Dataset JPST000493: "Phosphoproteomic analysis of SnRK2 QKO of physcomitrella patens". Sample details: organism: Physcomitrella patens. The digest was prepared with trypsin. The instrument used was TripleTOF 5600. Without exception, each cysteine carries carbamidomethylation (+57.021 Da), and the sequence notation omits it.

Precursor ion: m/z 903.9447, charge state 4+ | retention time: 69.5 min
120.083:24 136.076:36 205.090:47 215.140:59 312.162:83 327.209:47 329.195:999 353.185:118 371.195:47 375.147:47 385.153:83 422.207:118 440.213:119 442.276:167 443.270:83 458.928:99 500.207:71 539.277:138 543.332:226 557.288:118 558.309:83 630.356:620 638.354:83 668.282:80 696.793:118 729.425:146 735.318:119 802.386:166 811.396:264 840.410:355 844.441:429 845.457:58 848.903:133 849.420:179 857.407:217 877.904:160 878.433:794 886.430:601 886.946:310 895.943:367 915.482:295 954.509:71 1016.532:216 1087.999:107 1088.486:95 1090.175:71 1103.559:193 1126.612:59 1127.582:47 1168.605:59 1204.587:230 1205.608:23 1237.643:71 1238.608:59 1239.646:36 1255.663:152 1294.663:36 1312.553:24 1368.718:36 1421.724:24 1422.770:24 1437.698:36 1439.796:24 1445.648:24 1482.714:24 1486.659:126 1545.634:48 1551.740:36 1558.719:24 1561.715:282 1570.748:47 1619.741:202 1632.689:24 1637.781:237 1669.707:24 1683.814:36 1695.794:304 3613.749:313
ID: ELQSVVNLATEALAGTGM[+15.9949]ELSDYTSTADVSTLPGR
Confidence in the match: fairly high
Other possibilities: none close
Mods: oxidation on M18
Bonds covered: 16 of 34
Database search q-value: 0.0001
Order not fixed by the main ion series: E1-Q3, S4-V5, V6-A9, T10-A12, G15-S21, D22-T24, P33-R35
Fragment matches: 136.076 = Imm-Y, 215.140 = a2, 312.162 = y3-NH3, 329.195 = y3, 353.185 = b3-H2O, 371.195 = b3, 440.213 = b4-H2O, 442.276 = y4, 539.277 = b5-H2O, 543.332 = y5, 557.288 = b5, 630.356 = y6, 638.354 = b6-H2O, 729.425 = y7, 811.396 = y32(4+), 844.441 = y8, 915.482 = y9, 954.509 = b9, 1016.532 = y10, 1103.559 = y11, 1237.643 = b12-H2O, 1238.608 = b12-NH3, 1255.663 = b12, 1368.718 = b13, 1422.770 = b14-NH3, 1439.796 = b14, 1482.714 = y14, 1551.740 = y15-H2O